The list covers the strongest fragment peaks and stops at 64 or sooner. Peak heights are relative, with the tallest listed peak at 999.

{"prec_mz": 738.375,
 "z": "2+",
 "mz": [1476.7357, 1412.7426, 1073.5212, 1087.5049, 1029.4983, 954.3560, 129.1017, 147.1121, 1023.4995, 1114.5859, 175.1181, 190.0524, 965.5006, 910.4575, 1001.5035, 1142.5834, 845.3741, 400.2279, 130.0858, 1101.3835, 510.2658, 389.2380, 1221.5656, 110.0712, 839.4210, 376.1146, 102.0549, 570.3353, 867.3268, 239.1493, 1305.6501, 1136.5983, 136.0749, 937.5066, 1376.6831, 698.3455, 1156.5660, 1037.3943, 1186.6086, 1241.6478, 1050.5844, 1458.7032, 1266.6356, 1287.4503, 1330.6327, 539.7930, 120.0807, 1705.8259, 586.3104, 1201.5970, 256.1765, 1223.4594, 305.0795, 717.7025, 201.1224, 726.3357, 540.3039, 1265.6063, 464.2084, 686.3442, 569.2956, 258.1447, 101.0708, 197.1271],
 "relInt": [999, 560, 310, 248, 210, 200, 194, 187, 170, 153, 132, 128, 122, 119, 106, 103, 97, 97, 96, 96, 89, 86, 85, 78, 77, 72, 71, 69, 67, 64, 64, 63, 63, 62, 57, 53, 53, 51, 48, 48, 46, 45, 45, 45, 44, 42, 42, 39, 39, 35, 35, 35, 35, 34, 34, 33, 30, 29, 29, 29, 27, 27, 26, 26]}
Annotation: 1087.5049 -> b9; 129.1017 -> y1-18; 147.1121 -> y1; 845.3741 -> b7; 130.0858 -> y1-17; 389.2380 -> y3; 102.0549 -> imm E; 239.1493 -> b2-17; 1376.6831 -> y11; 698.3455 -> b6; 1156.5660 -> y10-64; 256.1765 -> b2; 569.2956 -> b5; 258.1447 -> y2-18
Sequence: VRPSEEM[Oxidation]LELEK
How sure: 99%
PTMs: oxidation on M7
Elemental formula: C62H106N16O23S
Calculated mass: 1474.7337 Da
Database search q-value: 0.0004
Source protein: PALM2-AKAP2 fusion protein (PALM2AKAP2, Q9Y2D5)
Species: Homo sapiens
Residues whose order the peaks leave open: P3-E5, L8-E9, L10-E11

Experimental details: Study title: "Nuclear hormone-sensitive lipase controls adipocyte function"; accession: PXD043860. Sampled organism(s): Homo sapiens. Proteins were proteolysed with trypsin. The instrument in this experiment was Q Exactive. The peak lists were processed by MaxQuant, which moves fragments of known charge to their 1+ m/z.